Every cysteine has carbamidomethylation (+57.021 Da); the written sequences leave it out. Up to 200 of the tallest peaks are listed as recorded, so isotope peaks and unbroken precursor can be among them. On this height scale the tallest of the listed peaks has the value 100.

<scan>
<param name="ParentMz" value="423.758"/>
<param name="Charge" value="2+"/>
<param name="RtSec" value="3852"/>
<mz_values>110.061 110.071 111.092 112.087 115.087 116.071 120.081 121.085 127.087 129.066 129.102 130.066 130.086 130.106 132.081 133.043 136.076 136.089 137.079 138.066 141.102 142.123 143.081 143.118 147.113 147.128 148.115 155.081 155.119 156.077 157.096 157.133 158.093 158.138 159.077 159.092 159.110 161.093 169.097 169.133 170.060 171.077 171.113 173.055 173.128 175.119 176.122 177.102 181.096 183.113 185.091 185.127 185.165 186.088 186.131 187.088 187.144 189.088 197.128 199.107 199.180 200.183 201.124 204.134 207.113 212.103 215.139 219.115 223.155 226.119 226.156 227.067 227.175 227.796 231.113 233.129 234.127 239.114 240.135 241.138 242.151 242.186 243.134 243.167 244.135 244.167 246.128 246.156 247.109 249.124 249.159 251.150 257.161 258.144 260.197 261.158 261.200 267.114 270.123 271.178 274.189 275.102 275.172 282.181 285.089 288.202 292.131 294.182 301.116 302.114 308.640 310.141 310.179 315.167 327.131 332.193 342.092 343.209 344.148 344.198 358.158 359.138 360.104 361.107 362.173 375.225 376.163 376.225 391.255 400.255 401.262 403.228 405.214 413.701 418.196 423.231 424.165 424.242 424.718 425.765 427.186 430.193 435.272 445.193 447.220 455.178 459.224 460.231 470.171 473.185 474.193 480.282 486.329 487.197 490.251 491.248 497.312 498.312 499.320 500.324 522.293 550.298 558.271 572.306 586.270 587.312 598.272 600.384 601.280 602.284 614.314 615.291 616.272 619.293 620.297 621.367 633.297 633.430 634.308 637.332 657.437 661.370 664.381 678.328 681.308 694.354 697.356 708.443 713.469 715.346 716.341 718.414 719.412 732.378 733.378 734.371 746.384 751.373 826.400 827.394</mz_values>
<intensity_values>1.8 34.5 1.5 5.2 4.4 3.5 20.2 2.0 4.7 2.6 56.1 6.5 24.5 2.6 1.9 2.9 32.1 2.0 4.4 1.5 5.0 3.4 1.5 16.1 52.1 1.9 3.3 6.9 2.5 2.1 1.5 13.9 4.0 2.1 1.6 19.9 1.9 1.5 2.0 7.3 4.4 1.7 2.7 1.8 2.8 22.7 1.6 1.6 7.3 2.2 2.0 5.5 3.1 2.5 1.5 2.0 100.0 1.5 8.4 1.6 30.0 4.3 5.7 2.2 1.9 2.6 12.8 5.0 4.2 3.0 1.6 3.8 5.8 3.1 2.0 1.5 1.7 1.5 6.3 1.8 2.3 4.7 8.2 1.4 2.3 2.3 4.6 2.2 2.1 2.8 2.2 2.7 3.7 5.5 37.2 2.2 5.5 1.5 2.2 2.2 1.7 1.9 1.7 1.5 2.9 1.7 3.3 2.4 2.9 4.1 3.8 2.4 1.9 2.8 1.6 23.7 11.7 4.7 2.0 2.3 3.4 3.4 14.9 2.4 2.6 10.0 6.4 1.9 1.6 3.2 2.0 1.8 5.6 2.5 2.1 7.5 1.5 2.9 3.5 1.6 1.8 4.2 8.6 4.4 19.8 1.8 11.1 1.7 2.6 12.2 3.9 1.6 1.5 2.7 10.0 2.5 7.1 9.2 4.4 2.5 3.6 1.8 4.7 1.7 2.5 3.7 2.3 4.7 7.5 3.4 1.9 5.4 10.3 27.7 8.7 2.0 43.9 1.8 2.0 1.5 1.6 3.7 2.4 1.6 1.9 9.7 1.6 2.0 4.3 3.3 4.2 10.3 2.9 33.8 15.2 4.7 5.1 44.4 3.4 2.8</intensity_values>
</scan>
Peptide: KPVFDLK
Match probability: 0.90
Other candidates: none
Modifications: none; Calculated mass: 845.5011 Da; Explained intensity: 18%; Backbone bonds with an ion: 6 of 6; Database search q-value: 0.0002; Precursor neutral mass: 845.501 Da; Order not fixed by the main ion series: none
Fragment assignments:
120.081 → immonium F
121.085 → immonium F isotope
129.102 → y_1-H2O
130.086 → y_1-NH3
130.106 → y_1-H2O isotope
147.113 → y_1
148.115 → y_1 isotope
226.156 → b_2
242.186 → y_2-H2O
243.167 → y_2-NH3
260.197 → y_2
261.200 → y_2 isotope
375.225 → y_3
376.225 → y_3 isotope
522.293 → y_4
621.367 → y_5
718.414 → y_6
719.412 → y_6 isotope

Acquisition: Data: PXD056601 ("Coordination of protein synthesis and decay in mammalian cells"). Source organism: Mus musculus. Enzyme: trypsin. Fragmentation by HCD; spectra measured on Orbitrap Exploris 480.